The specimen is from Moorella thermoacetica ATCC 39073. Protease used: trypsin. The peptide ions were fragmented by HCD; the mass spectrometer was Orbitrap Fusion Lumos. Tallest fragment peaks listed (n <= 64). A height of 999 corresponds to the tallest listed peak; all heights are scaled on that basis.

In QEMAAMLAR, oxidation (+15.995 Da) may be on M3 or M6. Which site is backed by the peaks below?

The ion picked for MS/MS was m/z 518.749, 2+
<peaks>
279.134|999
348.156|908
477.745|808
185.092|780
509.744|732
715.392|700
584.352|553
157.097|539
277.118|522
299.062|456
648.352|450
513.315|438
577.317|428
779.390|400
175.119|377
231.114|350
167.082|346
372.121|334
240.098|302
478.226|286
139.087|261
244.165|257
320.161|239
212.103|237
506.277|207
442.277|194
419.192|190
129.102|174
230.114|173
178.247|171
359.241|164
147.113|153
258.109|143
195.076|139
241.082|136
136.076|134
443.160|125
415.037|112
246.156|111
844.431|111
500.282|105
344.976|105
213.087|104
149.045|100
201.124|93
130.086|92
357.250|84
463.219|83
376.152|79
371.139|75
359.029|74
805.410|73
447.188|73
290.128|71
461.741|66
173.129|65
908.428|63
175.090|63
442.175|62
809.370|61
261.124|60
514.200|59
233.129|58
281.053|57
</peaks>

The site turns out to be M6: QEMAAM[Oxidation]LAR. The ion evidence from y4 at 506.277, y5 at 577.317 and y6 at 648.352 matches a modified M6 and not a modification on M3.

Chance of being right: 99%
Fragment assignments:
y1 175.119
a2 230.114
b2-18 240.098
b2-17 241.082
y2 246.156
b2 258.109
y3 359.241
b3-18 371.139
b3-17 372.121
b4-18 442.175
y4-64 442.277
b4-17 443.160
y4 506.277
precursor-18(2+) 509.744
y5-64 513.315
b5-17 514.200
y5 577.317
y6-64 584.352
y6 648.352
y7-64 715.392
y7 779.390
y8-64 844.431
y8 908.428